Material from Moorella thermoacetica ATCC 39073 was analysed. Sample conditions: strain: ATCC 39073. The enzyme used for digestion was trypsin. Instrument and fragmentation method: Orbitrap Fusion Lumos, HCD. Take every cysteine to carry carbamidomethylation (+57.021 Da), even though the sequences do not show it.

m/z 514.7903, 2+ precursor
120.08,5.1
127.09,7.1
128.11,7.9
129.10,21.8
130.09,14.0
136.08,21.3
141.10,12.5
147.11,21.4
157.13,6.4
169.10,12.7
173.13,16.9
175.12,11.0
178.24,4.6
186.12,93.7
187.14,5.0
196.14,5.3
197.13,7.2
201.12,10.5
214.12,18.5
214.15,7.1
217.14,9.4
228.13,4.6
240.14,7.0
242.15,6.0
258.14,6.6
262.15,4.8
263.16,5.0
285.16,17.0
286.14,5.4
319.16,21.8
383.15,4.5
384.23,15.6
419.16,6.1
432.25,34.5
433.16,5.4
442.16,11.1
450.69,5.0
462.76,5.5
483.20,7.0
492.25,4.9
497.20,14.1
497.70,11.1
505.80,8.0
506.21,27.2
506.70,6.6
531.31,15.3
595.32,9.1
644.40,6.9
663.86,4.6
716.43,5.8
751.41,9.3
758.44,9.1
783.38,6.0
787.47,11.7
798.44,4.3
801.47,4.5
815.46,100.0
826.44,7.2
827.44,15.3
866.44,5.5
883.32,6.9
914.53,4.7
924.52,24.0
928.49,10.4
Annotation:
ion	m/z
y(1) +K	147.11
y(3) +GD	319.16
y(4) +I	432.25
y(5) +V	531.31
y(6) +L	644.40
y(7) +N	758.44
y(8) +G	815.46
y(9) +V	914.53
b(2) +NV	214.12
y(1)-H2O	129.10
y(1)-NH3	130.09
y(8)-NH3	798.44
a(2)	186.12
int(NL)	228.13
int(GNL)	285.16
int(IGD)	286.14
int(VGNL)	384.23
Assignment: NVGNLVIGDK
How sure: confident
Explained intensity: 50%
Cleavages seen: 8 of 9
Protein match: Bifunctional protein FolD (folD, Q2RIB4)
Protein's organism: Moorella thermoacetica
Order not shown by the fragments: G8-D9